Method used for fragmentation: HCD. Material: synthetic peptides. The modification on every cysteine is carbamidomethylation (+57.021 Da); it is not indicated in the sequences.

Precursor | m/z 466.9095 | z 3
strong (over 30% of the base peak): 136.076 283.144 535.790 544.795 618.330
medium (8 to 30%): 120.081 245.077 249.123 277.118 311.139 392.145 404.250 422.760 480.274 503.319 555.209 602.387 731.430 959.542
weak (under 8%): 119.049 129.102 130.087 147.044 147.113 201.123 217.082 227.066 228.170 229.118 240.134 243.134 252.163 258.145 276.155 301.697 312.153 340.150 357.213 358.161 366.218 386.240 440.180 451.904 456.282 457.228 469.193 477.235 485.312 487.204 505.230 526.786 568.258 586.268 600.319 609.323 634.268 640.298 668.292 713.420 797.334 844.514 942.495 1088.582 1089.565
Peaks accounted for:
ion	m/z
Y immonium	136.076
a2+	283.144
y10++	618.330
y9++	544.795
y9-H2O++	535.790
y5+	602.387
y6+	731.430
y4+	503.319
F immonium	120.081
y3+	404.250
b2+	311.139
y8++	480.274
y8+	959.542
int FE-CO	249.123
y7++	422.760
int FED	392.145
int FE	277.118
int ED	245.077
b4+	555.209
y2+	276.155
y7+	844.514
y1-H2O+	129.102
int DI-CO	201.123
y6-H2O++	357.213
int EDI	358.161
y1+	147.113
y5++	301.697
y2-H2O+	258.145
int EDI-H2O	340.150
y6-H2O+	713.420
int EDIE	487.204
int IE	243.134
int ED-H2O	227.066
b5+	668.292
int DI	229.118
a5+	640.298
y3-H2O+	386.240
y6++	366.218
y1-NH3+	130.087
int EVVK	456.282
y4++	252.163
y9+	1088.582
b6+	797.334
y10-H2O++	609.323
int FEDI	505.230
b3+	440.180
int VK	228.170
y4-H2O+	485.312
int DIEV	457.228
int ED-CO	217.082
Plausible peptides:
  YFEDIEVVKEK | 0.99
Elemental formula: C65H99N13O21
Calculated monoisotopic mass: 1397.7078 Da
Neutral mass: 1397.707 Da
Order taken from the database: none